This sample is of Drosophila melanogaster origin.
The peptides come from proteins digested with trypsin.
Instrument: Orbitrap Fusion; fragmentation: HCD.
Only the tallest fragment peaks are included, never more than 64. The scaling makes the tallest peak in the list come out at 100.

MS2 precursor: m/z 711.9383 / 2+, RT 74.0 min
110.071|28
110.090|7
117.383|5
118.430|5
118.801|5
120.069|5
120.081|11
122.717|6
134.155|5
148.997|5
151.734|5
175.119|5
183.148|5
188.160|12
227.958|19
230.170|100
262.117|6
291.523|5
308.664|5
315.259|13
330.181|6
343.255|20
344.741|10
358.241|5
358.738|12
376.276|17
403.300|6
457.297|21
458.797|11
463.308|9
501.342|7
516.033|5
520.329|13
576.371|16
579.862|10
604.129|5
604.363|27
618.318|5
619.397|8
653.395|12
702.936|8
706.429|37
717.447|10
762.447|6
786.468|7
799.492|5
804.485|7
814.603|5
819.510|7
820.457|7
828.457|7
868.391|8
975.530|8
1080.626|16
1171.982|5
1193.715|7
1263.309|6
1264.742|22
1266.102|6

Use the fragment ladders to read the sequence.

Charge 2+ and m/z 711.9383 put the neutral mass of the precursor at 1421.862 Da.

The y series goes from the C-terminus, and its starting value is water plus a proton (19.018):
y1 376.276: +357.258 = K(+229.16)
y2 463.308: +87.032 = S
y3 520.329: +57.021 = G
y4 619.397: +99.068 = V
y5 706.429: +87.032 = S
y6 819.510: +113.081 = L/I
y8 1080.626: +261.116 = a mass that would fit F + N
Subtracting the last y ion from MH+: 342.24 = L/I with the terminal +229.16

Series: b; read from: N-terminus; start: a proton (1.007):
b1 343.255: +342.248 = L/I with the terminal +229.16
b2 457.297: +114.042 = N
b3 604.363: +147.066 = F
b4 717.447: +113.084 = L/I
b5 804.485: +87.038 = S

Matched to [+229.1629]-LNFISVGSK[+229.1629], 1421.865 Da calc. Caveat: nothing in these steps tells L from I.

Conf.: very high, 99%
Matched peaks: {"376.276": "y1+", "463.308": "y2+", "520.329": "y3+", "619.397": "y4+", "706.429": "y5+", "819.510": "y6+", "1080.626": "y8+", "343.255": "b1+", "457.297": "b2+", "604.363": "b3+", "717.447": "b4+", "804.485": "b5+", "786.468": "b5-H2O+", "315.259": "a1+", "576.371": "a3+", "702.936": "p-H2O++", "120.081": "F immonium", "230.170": "tag ion"}